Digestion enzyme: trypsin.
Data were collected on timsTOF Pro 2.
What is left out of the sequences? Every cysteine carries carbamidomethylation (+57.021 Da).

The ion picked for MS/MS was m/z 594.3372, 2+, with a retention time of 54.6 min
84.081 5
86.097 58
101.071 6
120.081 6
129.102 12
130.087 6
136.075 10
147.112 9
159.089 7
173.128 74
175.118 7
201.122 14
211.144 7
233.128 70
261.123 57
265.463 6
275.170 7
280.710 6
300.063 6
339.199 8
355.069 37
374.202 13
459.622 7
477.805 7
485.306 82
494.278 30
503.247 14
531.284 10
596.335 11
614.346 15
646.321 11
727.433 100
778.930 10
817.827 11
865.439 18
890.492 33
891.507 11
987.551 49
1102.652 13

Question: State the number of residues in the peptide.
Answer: 10 residues.

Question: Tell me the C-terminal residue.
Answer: Lysine, i.e. K.

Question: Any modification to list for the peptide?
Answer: Negative.

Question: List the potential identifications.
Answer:
- SLPYIEPLQK, probability 0.99

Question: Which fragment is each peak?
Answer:
147.112 y1
275.170 y2
485.306 y4
614.346 y5
727.433 y6
890.492 y7
987.551 y8
494.278 y8^2
201.122 b2
129.102 y1-18
130.087 y1-17
596.335 y5-18
173.128 a2
211.144 int. LP
233.128 int. PY-28
261.123 int. PY
339.199 int. PLQ
503.247 int. PYIE
84.081 K-17 immonium
86.097 L/I immonium
101.071 Q immonium
136.075 Y immonium

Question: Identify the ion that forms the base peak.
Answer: The peak at m/z 727.433 is the ion y6, which here means the last 6 residues (IEPLQK), charge 1+.